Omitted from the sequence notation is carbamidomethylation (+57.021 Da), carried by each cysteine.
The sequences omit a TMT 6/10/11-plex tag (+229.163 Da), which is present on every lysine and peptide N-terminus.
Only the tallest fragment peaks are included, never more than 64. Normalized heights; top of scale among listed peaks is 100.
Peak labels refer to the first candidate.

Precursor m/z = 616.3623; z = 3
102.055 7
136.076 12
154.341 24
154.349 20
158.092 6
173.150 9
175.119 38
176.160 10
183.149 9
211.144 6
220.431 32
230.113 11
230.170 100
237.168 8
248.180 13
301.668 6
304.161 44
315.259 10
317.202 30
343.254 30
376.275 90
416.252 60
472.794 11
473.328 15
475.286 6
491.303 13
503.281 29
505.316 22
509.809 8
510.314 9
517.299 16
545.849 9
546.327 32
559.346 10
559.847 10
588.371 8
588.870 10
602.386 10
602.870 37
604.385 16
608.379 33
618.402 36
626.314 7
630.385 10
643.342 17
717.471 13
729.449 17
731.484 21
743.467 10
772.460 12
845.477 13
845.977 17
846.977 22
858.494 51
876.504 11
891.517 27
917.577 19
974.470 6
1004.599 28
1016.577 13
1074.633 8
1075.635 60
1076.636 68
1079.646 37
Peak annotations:
* 175.12 = y1 +R
* 304.16 = y2 +E
* 643.34 = y5 +PLE
* 1016.58 = y8 +IFI
* 416.25 = b3++ +EKD
* 472.79 = b4++ +I
* 546.33 = b5++ +F
* 602.87 = b6++ +I
* 772.46 = b9++ +PLE
* 158.09 = y1-NH3
* 626.31 = y5-NH3
* 1074.63 = b5-NH3
* 102.06 = imm. E
* 230.17 = whole tag
Putative peptide: EKDIFIPLEER (very high, 99%)
Modifications: only the fixed ones
Formula: C79[13C]8H141N17[15N]2O24
Cleavages seen: 6 of 10
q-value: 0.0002
Order not fixed by the main ion series: E1-D3, P7-E9

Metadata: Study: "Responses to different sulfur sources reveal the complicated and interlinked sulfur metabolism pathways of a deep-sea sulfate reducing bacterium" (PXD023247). Species: Oceanidesulfovibrio marinus. Recorded for this sample: run type: fraction series; strain: CS1; material: cells. Proteins were cut into peptides with trypsin. Spectra from Q Exactive Plus, fragmentation method HCD.